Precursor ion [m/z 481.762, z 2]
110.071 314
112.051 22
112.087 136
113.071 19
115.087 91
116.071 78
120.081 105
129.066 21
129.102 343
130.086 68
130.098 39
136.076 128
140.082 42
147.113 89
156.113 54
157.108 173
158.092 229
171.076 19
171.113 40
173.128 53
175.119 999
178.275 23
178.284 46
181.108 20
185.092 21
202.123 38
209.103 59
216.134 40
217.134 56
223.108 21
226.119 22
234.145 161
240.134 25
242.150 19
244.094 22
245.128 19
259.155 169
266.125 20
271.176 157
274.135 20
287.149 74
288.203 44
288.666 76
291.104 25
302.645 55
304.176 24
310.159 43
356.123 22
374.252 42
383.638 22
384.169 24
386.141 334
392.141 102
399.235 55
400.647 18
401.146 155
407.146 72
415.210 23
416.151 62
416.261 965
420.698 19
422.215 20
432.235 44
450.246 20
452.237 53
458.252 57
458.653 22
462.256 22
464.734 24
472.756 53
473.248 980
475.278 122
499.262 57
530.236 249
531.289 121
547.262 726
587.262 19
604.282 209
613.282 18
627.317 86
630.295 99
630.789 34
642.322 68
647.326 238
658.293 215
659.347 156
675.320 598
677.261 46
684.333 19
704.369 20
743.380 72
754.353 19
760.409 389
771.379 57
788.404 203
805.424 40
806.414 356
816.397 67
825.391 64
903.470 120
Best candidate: RFQDGAIR
Est. probability: 99%
Formula: C41H67N15O12
Calculated monoisotopic mass: 961.5094 Da
Intensity explained: 65%
Backbone bonds with an ion: 7 of 7
Organism: Mus musculus
Observed mass: 961.509 Da
Fragment matches: y1 (175.119) | y2 (288.203) | y4 (416.261) | y5 (531.289) | y6 (659.347) | y7 (806.414) | b2 (304.176) | b3 (432.235) | b4 (547.262) | b4++ (274.135) | b5 (604.282) | b5++ (302.645) | b6 (675.320) | b7 (788.404) | y1-H2O (157.108) | y1-NH3 (158.092) | y2-NH3 (271.176) | y4-NH3 (399.235) | y6-NH3 (642.322) | b2-NH3 (287.149) | b3-NH3 (415.210) | b4-NH3 (530.236) | b5-NH3 (587.262) | b6-NH3 (658.293) | b7-NH3 (771.379) | a6 (647.326) | a7 (760.409) | prec-H2O++ (472.756) | prec-NH3++ (473.248) | internal GA (129.066) | internal GAI (242.150) | internal QD (244.094) | imm. R-NH3 (112.087) | imm. F (120.081)

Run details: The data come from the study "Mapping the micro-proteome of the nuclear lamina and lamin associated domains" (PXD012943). In terms of species, the sample is from Mus musculus. Proximity labelling (BioID with BioSITe peptide enrichment) in mouse fibroblasts maps proteins at the nuclear lamina and lamin-associated domains (LADs). Cells expressing BirA-m6A-tracer with DD-Dam-LMNB1 were grown with or without shield-1 ligand, and compared with LAP2β-BioID and BirA-m6A-tracer-only controls. Protease for the digest: trypsin. The instrument in this experiment was LTQ Orbitrap; ions were fragmented by HCD.